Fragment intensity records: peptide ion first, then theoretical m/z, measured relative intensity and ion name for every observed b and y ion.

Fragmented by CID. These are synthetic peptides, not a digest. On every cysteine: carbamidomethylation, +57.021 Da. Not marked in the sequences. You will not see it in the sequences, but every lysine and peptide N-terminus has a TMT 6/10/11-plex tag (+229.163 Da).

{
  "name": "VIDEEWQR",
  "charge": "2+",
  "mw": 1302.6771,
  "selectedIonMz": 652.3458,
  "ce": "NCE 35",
  "peaks": [[303.178, 1, "y2"], [329.239, 17, "b1"], [442.323, 11, "b2"], [488.230, 2, "y7²⁺"], [489.257, 41, "y3"], [557.350, 100, "b3"], [618.299, 27, "y4"], [686.392, 22, "b4"], [747.342, 88, "y5"], [815.435, 56, "b5"], [862.369, 12, "y6"], [975.453, 27, "y7"], [1001.514, 15, "b6"], [1129.573, 13, "b7"]]
}

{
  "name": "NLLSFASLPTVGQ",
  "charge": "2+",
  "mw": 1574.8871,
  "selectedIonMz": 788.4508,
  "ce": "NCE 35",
  "peaks": [[303.166, 2, "y3"], [501.267, 80, "y5"], [570.381, 4, "b3"], [614.351, 7, "y6"], [657.413, 2, "b4"], [701.383, 5, "y7"], [772.420, 3, "y8"], [804.482, 4, "b5"], [875.519, 7, "b6"], [919.488, 1, "y9"], [962.551, 8, "b7"], [1006.520, 3, "y10"], [1075.635, 100, "b8"], [1273.735, 2, "b10"], [1372.804, 5, "b11"], [1429.825, 2, "b12"]]
}

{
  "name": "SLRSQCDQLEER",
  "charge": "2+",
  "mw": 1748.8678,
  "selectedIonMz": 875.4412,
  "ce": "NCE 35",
  "peaks": [[304.162, 15, "y2"], [317.202, 1, "b1"], [430.286, 2, "b2"], [433.204, 1, "y3"], [538.771, 12, "b7²⁺"], [546.288, 2, "y4"], [586.387, 5, "b3"], [602.801, 4, "b8²⁺"], [659.343, 3, "b9²⁺"], [660.802, 1, "y10²⁺"], [673.419, 3, "b4"], [674.347, 60, "y5"], [717.344, 3, "y11²⁺"], [723.864, 11, "b10²⁺"], [788.385, 13, "b11²⁺"], [789.374, 7, "y6"], [801.478, 2, "b5"], [949.404, 2, "y7"], [961.509, 1, "b6"], [1076.536, 100, "b7"], [1077.463, 39, "y8"], [1164.495, 10, "y9"], [1204.594, 3, "b8"], [1317.678, 3, "b9"], [1446.721, 28, "b10"], [1575.763, 19, "b11"]]
}

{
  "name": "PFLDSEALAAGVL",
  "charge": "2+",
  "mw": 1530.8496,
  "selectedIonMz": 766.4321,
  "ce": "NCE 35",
  "peaks": [[587.375, 25, "b3"], [702.402, 100, "b4"], [1102.598, 8, "b8"], [1173.635, 8, "b9"], [1244.672, 4, "b10"]]
}

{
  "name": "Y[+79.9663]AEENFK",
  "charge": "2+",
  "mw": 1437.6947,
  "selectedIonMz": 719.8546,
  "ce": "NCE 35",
  "peaks": [[376.276, 75, "y1"], [473.200, 69, "b1"], [483.758, 5, "y6²⁺"], [523.344, 64, "y2"], [544.237, 28, "b2"], [637.387, 100, "y3"], [673.280, 94, "b3"], [766.430, 74, "y4"], [802.322, 75, "b4"], [895.472, 70, "y5"], [916.365, 37, "b5"], [966.509, 78, "y6"], [1063.433, 53, "b6"]]
}

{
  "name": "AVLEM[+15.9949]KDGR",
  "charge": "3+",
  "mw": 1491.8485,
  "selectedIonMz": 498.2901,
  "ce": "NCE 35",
  "peaks": [[232.140, 46, "y2"], [301.207, 1, "b1"], [400.276, 2, "b2"], [426.234, 8, "y5²⁺"], [513.360, 2, "b3"], [573.852, 2, "b6²⁺"], [596.831, 1, "y8²⁺"], [631.365, 100, "b7²⁺"], [642.402, 6, "b4"], [659.876, 3, "b8²⁺"]]
}